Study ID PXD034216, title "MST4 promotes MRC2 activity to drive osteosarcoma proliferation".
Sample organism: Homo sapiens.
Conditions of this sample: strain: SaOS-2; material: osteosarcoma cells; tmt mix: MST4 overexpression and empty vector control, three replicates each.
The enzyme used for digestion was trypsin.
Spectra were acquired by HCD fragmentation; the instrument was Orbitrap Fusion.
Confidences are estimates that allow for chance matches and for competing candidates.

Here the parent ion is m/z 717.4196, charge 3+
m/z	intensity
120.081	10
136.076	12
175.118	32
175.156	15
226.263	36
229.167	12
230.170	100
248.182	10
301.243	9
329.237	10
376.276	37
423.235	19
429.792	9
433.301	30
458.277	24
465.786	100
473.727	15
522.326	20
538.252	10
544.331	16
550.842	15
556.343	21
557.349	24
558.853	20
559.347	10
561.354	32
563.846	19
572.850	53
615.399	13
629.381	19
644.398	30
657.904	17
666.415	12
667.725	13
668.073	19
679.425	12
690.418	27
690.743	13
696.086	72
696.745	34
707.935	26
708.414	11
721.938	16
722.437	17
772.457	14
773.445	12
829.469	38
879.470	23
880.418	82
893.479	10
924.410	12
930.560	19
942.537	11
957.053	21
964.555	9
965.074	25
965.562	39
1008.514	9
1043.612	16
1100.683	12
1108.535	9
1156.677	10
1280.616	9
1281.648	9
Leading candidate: [TMT6plex]-LDK[TMT6plex]DLTIGQM[Oxidation]QGK[TMT6plex], secure, 99%
Modified residues: a TMT 6/10/11-plex tag on the N-terminus, a TMT 6/10/11-plex tag on K3, oxidation on M10 and a TMT 6/10/11-plex tag on K13; Chemical formula: C85[13C]12H167N20[15N]3O28S; Protein match: Protein phosphatase methylesterase 1 (PPME1, Q9Y570); Position in protein: 326-338; Observed mass: 2149.237 Da; Order not shown by the fragments: L1-D2, K3-D4
Matched peaks:
* 376.276 = y1
* 433.301 = y2
* 561.354 = y3
* 893.479 = y6
* 458.277 = b2
* 930.560 = b4
* 465.786 = b4^2
* 522.326 = b5^2
* 572.850 = b6^2
* 657.904 = b8^2
* 721.938 = b9^2
* 544.331 = y3-NH3
* 829.469 = y6-CH4SO
* 563.846 = b6-H2O^2
* 879.470 = b12-NH3^2
* 696.086 = precursor-CH4SO^3
* 230.170 = intact tag
* 722.437 = b9^2 M+1